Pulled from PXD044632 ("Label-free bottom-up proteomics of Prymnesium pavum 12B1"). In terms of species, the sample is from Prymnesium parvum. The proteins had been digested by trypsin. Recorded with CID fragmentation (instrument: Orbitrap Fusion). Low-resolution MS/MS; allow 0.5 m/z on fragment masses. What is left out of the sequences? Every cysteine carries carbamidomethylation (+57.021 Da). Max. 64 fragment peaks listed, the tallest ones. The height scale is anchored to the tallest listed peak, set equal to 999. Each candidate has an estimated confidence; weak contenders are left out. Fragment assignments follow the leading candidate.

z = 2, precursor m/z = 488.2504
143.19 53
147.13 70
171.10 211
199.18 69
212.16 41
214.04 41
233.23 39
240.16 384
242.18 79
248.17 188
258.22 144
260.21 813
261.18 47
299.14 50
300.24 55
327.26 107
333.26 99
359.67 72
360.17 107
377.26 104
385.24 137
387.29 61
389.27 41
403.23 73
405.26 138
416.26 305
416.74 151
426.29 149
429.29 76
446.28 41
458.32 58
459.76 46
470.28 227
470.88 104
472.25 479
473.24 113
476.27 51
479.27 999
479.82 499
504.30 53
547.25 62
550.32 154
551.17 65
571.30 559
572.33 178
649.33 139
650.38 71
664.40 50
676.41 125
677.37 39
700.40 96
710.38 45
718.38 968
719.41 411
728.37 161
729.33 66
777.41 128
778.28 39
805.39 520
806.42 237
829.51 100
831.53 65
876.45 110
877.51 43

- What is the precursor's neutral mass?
  It comes to 974.486 Da, via (m/z − 1.00728) × 2.

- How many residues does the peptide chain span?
  9 residues in total.

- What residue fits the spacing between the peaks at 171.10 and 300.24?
  Gap 129.14: glutamate (E), residue mass 129.04.

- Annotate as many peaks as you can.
  147.13 y1 +K, 333.26 y3 +GE, 446.28 y4 +I, 547.25 y5 +T, 676.41 y6 +E, 805.39 y7 +E, 403.23 y7^2, 876.45 y8 +A, 171.10 b2 +VA, 300.24 b3 +E, 700.40 b7, 829.51 b8 +E, 258.22 y2-H2O, 143.19 a2, 479.27 p-H2O^2, 677.37 y6+i, 806.42 y7+i, 877.51 y8+i

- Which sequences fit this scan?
  VAEETIGEK (99%)

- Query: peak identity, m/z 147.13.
  At m/z 147.13: y1, corresponding to the last residue (K), charge 1+.

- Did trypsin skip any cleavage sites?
  The peptide contains none.

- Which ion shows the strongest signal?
  m/z 479.27 is p-H2O^2: the whole peptide after loss of water.